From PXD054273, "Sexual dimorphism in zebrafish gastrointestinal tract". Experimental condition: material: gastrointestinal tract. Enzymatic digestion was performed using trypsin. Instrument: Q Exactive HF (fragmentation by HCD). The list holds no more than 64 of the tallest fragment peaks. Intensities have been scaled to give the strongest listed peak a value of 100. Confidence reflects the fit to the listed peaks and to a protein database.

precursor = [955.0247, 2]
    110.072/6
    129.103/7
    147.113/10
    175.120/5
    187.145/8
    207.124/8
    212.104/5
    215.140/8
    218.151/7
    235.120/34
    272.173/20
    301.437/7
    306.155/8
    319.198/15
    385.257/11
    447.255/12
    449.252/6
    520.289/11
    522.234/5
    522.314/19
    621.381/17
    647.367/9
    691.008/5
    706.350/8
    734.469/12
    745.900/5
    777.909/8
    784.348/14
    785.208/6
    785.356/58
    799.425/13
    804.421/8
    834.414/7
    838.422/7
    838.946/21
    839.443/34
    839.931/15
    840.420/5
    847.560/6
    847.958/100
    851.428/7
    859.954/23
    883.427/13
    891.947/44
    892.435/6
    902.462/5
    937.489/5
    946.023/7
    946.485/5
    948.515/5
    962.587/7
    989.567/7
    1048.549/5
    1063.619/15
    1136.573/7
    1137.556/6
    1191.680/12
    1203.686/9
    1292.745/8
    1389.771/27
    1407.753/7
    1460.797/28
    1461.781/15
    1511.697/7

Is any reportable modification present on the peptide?
None.

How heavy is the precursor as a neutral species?
1908.035 Da, which is the difference m/z − 1.00728 multiplied by 2.

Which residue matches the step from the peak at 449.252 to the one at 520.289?
The gap is 71.037, which matches alanine (A), residue mass 71.037.

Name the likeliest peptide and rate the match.
TLPHAGETLQLTSIQTAK (0.99)

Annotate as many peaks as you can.
110.072 -> immonium H | 129.103 -> y1-H2O | 147.113 -> y1 | 187.145 -> a2 | 207.124 -> int. PH-CO | 215.140 -> b2 | 218.151 -> y2 | 235.120 -> int. PH | 306.155 -> int. PHA | 319.198 -> y3 | 447.255 -> y4 | 449.252 -> b4 | 520.289 -> b5 | 647.367 -> y6 | 706.350 -> b7 | 799.425 -> y15++ | 838.946 -> y16-H2O++ | 839.443 -> y16-NH3++ | 847.958 -> y16++ | 902.462 -> b9-H2O | 946.023 -> p-H2O++ | 989.567 -> y9 | 1048.549 -> b10 | 1203.686 -> y11 | 1389.771 -> y13 | 1460.797 -> y14

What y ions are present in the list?
y1, y2, y3, y4, y6, y9, y11, y13, y14, y15 and y16.

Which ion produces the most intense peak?
The peak at m/z 847.958 comes from y16++, that is, the last 16 residues (PHAGETLQLTSIQTAK), charge 2+.